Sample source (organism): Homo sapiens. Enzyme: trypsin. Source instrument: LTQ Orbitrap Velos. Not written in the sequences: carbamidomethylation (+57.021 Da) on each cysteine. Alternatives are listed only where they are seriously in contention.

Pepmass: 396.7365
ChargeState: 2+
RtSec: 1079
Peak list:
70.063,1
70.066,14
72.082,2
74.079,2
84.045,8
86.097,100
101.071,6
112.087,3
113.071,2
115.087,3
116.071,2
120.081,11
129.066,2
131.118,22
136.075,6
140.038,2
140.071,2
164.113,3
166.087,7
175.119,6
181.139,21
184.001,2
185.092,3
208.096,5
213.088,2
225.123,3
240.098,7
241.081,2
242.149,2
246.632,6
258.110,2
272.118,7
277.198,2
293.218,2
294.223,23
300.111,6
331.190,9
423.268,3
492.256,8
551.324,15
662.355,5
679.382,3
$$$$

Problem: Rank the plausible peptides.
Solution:
* AGLQELR[+6.0201] (prob. 0.99)

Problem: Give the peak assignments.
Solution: 84.045 [imm E-H2O] | 86.097 [imm L/I] | 101.071 [a_2] | 129.066 [b_2] | 164.113 [y_1-NH3] | 181.139 [y_1] | 240.098 [QE-H2O internal] | 242.149 [b_3] | 258.110 [QE internal] | 277.198 [y_2-NH3] | 294.223 [y_2] | 423.268 [y_3] | 551.324 [y_4]

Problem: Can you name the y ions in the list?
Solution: y1, y2, y3 and y4.

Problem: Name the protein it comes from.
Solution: Isoform 3 of Protein NDRG4 (NDRG4, Q9ULP0-3), residues 2 to 8 (other genes whose proteins hold it: 1).

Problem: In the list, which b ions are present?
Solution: b2 and b3.